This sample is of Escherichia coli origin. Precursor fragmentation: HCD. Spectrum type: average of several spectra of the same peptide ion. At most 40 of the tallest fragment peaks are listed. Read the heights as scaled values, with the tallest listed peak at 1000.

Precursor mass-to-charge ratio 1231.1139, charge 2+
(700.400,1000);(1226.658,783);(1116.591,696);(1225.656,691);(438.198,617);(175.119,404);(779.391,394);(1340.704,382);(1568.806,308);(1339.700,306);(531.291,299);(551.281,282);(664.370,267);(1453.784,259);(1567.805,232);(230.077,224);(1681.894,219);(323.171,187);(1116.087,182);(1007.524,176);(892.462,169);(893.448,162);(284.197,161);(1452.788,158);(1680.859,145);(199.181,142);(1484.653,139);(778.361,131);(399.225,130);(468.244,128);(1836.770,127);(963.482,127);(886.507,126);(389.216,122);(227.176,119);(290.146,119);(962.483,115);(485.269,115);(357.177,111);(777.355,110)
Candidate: DNPPQDLIDLN(+0.98)PNQSVPTLVDR (prob. 65%); else DNPPQDLIDLNPN(+0.98)QSVPTLVDR (prob. 35%)
Too few site-determining ions to place the modification firmly.
From protein: Stringent starvation protein A (sspA, P0ACA3) | Residues: 44-65 | Species: Escherichia coli
Peak annotations for the first candidate: 175.119 y1; 199.181 int(LI-CO); 227.176 int(LI); 230.077 b2; 290.146 y2; 323.171 int(PPQ); 357.177 int(QDL); 389.216 y3; 438.198 int(PPQD); 485.269 y4-NH3; 551.281 int(PPQDL); 664.370 int(PPQDLI); 700.400 y6; 886.507 y8; 893.448 b8; 1116.591 y20 2+; 1225.656 y11; 1226.658 y11 iso1; 1340.704 y12; 1453.784 y13; 1568.806 y14; 1681.894 y15